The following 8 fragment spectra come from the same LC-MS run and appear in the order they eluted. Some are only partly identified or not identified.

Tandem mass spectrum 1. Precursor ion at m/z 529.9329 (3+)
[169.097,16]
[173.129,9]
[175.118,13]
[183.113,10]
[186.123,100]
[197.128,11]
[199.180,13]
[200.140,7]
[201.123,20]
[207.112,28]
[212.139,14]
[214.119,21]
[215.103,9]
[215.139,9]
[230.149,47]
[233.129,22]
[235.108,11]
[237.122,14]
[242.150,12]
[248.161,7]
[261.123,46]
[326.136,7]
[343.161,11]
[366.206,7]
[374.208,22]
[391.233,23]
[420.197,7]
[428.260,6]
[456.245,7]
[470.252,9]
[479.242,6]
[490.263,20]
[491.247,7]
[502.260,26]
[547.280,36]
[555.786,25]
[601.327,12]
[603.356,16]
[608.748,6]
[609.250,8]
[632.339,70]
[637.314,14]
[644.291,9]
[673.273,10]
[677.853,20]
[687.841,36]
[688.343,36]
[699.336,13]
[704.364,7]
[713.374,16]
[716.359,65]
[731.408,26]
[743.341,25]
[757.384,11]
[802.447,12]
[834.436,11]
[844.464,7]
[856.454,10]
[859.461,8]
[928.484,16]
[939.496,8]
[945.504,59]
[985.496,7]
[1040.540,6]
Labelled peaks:
ion	m/z
y3 +PFK	391.233
y6 +PGS	632.339
y7 +V	731.408
y7++	366.206
y8 +Q	859.461
y11++ +GGH	555.786
y12++ +Y	637.314
y13++ +T	687.841
b2 +NV	214.119
y3-NH3	374.208
y11-NH3++	547.280
b8-H2O++	420.197
a2	186.123
y13++ isotope	688.343
Top candidate: NVTYGGHQVPGSPFK (prob. 0.99)

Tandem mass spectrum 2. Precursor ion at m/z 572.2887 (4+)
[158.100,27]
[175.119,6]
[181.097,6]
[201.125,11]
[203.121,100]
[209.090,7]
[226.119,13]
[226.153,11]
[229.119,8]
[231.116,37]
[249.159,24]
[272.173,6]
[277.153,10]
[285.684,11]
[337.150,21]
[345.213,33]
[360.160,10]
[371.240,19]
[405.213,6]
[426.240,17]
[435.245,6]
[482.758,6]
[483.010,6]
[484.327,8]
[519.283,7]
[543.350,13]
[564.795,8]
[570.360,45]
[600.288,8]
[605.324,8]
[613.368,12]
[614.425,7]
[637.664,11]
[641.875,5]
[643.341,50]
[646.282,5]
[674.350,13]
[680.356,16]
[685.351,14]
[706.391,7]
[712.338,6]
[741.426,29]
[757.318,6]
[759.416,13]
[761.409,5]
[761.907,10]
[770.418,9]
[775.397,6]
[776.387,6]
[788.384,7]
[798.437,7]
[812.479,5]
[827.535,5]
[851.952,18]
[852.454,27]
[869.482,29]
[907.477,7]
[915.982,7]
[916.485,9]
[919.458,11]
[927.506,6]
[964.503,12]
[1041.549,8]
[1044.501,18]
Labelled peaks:
ion	m/z
y3 +PTK	345.213
y5 +PK	570.360
y5++	285.684
y7 +EI	812.479
y8 +D	927.506
y9 +N	1041.549
y11++ +LK	641.875
y12++ +E	706.391
y13++ +Q	770.418
y14++ +Y	851.952
y15++ +Q[Ammonia-loss]	907.477
y15+++	605.324
b2 +MV	231.116
b3 +E	360.160
y13-H2O++	761.409
y13-NH3++	761.907
a2	203.121
y14++ isotope	852.454
Top candidate: MVEP[Oxidation]Q[Ammonia-loss]YQELKNDEIPKPTK (prob. 0.65); M[Oxidation]VEPQ[Ammonia-loss]YQELKNDEIPKPTK (prob. 0.05); none of these (prob. 0.30)

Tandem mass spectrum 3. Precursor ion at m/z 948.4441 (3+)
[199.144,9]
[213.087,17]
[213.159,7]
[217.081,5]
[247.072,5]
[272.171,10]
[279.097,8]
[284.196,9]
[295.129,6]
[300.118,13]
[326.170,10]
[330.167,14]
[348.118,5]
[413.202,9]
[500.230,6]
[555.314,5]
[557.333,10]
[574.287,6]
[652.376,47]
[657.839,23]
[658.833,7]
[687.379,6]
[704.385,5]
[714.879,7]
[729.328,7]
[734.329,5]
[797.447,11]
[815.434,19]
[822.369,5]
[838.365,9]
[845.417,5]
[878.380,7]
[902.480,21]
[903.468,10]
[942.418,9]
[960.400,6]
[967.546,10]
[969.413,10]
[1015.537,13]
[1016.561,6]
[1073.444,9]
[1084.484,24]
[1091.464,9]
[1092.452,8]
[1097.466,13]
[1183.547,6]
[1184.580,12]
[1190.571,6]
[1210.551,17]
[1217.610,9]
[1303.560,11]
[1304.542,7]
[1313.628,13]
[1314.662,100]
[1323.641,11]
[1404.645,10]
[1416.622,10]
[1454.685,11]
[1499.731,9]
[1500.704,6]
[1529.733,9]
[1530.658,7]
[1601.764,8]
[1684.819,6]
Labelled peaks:
ion	m/z
y2 +PR	272.171
y5 +SPV	555.314
y6 +P	652.376
y7 +Y	815.434
y8 +S	902.480
y9 +L	1015.537
y11 +SD	1217.610
y12 +P	1314.662
y12++	657.839
y23++	1184.580
b2 +MD	247.072
b3 +T	348.118
b7	729.328
b10 +SGS	960.400
b11 +M	1091.464
b14 +PDL	1416.622
b11-H2O	1073.444
int PD	213.087
int DT	217.081
int PSD	300.118
int PDL	326.170
int LPSD	413.202
int PSDLS	500.230
Top candidate: MDTQGPVSGSMPDLLPSDLSYPSPVPR (prob. 0.90)

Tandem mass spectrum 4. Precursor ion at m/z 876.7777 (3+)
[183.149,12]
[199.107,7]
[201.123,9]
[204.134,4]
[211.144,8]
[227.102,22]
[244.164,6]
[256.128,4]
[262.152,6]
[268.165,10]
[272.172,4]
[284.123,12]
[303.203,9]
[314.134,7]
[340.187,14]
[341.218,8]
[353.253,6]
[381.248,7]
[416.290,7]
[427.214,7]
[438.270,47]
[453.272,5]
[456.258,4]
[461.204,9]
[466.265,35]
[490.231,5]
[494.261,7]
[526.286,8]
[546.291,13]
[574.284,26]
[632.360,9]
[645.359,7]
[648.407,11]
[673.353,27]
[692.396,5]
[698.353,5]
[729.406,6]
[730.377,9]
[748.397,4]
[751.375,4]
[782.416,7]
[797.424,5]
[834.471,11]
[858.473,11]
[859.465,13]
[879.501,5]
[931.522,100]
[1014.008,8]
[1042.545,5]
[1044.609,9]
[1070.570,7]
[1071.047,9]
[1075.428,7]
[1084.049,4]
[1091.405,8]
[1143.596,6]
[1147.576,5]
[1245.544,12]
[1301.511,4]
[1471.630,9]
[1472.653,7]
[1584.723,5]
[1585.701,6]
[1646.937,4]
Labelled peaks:
ion	m/z
y2 +PK	244.164
y3 +P	341.218
y4 +P	438.270
y6 +PL	648.407
y8 +GE	834.471
y9 +P	931.522
y9++	466.265
y10 +L	1044.609
y13++ +PEL	692.396
b3 +GIP	268.165
b4 +L	381.248
b12	1245.544
b14 +PE	1471.630
b15 +L	1584.723
y14-NH3++	748.397
a4	353.253
int IP-CO	183.149
int PT	199.107
int IP	211.144
int PE	227.102
int PTG	256.128
int PGE	284.123
int PEL	340.187
int PELL	453.272
int PGEPL	494.261
Top candidate: GIPLPTGDTS[Phospho]PEPELLPGEPLPPPK (prob. 0.80); none of these (prob. 0.20)

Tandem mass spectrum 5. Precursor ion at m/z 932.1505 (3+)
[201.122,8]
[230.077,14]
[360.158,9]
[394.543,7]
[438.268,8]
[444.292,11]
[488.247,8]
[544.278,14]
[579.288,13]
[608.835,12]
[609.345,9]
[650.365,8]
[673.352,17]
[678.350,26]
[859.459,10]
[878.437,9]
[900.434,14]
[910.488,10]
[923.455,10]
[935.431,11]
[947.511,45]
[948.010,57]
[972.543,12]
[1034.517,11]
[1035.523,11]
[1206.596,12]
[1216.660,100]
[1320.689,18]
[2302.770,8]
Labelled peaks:
ion	m/z
y4	444.292
y9	859.459
y10 +L	972.543
y12 +PF	1216.660
y12++	608.835
y18++	947.511
b3 +VME	360.158
b5 +LA	544.278
b9	900.434
int LS	201.122
int GGD	230.077
int PPQQQ	579.288
int PPQQQV	678.350
y18++ isotope	948.010
Top candidate: VMELAPAGMPPQQQVPFLSVGGDIGVR selected as M+1 (prob. 0.90)

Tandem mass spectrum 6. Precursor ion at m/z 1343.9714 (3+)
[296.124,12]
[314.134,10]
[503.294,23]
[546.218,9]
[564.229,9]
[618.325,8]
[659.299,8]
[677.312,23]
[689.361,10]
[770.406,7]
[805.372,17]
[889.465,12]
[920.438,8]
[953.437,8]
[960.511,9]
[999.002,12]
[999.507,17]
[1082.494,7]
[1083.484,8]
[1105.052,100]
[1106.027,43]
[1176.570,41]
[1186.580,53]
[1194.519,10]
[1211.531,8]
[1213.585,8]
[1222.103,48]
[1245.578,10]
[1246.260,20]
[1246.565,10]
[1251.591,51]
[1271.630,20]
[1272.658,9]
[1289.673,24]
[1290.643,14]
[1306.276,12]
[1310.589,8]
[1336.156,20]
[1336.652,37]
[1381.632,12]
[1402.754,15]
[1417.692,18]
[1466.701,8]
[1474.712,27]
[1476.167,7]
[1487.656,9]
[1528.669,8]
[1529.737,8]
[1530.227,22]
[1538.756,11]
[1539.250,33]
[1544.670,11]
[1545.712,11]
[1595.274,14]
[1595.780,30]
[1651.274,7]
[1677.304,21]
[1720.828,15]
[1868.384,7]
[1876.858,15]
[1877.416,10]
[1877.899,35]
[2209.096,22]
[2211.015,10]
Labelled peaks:
ion	m/z
y4	503.294
y5 +D	618.325
y6 +A	689.361
y8 +SL	889.465
y9 +A	960.511
y11 +SE	1176.570
y12 +I	1289.673
y13 +L	1402.754
y14++ +H	770.406
y18++	999.002
y20 +PD	2209.096
y20++	1105.052
y21++ +Y	1186.580
y22++ +A	1222.103
y23++ +V	1271.630
y24++ +E	1336.156
y25++ +Y	1417.692
y26++ +N	1474.712
y27++ +Q[Deamidated]	1539.250
y28++ +L	1595.780
y29++ +Y	1677.304
y30++ +S	1720.828
y33++ +PSE	1877.416
y34+++ +Y	1306.276
b6	677.312
b9 +YLQ[Deamidated]	1082.494
b33++	1877.899
y12-NH3	1272.658
y22-NH3++	1213.585
y27-H2O++	1530.227
y33-H2O++	1868.384
b6-H2O	659.299
int PSE-H2O	296.124
int PSE	314.134
int PSESY	564.229
y18++ isotope	999.507
y24++ isotope	1336.652
Top candidate: LYPSESYLQ[Deamidated]NYEVAYPDC[Carbamidomethyl]SPIHLISEASLADLNTR (prob. 0.90)

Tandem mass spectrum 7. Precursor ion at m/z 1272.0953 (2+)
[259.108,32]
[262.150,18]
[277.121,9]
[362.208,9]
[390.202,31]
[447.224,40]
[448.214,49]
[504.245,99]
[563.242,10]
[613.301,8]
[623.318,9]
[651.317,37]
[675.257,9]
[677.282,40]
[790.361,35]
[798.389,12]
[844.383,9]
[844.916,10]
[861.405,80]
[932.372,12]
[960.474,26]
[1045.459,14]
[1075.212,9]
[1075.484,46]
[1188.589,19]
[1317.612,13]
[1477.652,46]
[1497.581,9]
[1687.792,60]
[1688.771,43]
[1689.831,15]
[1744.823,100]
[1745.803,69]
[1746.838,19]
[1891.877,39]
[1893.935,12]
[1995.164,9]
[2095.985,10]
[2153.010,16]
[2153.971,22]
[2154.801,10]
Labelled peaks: none made
Top candidate: no confident match

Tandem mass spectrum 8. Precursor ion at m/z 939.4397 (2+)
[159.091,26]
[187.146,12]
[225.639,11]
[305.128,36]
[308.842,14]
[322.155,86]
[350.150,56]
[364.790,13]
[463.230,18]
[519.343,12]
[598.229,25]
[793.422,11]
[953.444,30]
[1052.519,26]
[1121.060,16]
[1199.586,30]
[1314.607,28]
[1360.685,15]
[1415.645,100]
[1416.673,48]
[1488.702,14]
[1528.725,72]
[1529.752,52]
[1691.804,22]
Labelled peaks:
ion	m/z
y5	598.229
y8 +ELL	953.444
y9 +V	1052.519
y10 +F	1199.586
y11 +D	1314.607
y12 +T	1415.645
y13 +I	1528.725
y14 +Y	1691.804
b2 +WY	350.150
b3 +I	463.230
b12	1488.702
a2	322.155
immonium W	159.091
Top candidate: WYITDFVELLGELEE plus a sodium ion in place of a proton (+21.982 Da), site not determined (prob. 0.90)

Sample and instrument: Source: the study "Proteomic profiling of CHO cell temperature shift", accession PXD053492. The sample was sourced from Cricetulus griseus. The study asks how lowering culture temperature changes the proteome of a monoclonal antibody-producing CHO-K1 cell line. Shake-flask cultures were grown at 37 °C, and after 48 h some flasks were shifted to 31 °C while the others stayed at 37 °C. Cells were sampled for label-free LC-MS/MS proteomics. Sample details: strain: CHO-K1 (monoclonal antibody producing); material: cells; medium: SFM-II; treatment: 37 °C (no shift). Proteolysis was carried out with trypsin. Run on Orbitrap Eclipse, fragmented with HCD.